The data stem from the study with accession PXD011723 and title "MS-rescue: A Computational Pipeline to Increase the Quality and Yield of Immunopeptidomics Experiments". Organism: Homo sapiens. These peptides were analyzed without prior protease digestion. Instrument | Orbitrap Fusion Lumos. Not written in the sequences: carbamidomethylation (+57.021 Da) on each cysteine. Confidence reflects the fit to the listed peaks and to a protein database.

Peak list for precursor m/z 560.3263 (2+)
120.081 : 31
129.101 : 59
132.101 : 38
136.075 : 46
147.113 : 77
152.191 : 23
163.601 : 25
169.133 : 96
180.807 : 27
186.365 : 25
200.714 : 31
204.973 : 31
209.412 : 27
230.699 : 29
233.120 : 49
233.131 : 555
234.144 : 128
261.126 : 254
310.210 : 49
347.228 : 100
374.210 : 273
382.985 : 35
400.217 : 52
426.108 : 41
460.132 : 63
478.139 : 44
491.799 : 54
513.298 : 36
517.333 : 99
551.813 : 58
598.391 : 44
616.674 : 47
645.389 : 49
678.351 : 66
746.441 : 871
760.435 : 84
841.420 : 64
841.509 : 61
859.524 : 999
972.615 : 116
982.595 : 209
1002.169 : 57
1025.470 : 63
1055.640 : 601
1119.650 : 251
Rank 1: M(+15.99)LITQGLISK (0.99)
PTMs: oxidation on M1
Theoretical neutral mass: 1118.6369 Da
Share of listed intensity explained: 63%
Bond coverage: 8 of 9
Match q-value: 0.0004
Source protein: OCIA domain-containing protein 1 (OCIAD1, Q9NX40)
Measured neutral mass: 1118.638 Da
Residues whose order the peaks leave open: G6-L7
Interpreted peaks: 129.101 y1-H2O, 147.113 y1, 233.131 a2, 234.144 y2, 261.126 b2, 310.210 b3-CH4SO, 347.228 y3, 374.210 b3, 400.217 int(ITQG), 517.333 y5, 551.813 prec-NH3++, 645.389 y6, 746.441 y7, 841.509 y8-H2O, 859.524 y8, 972.615 y9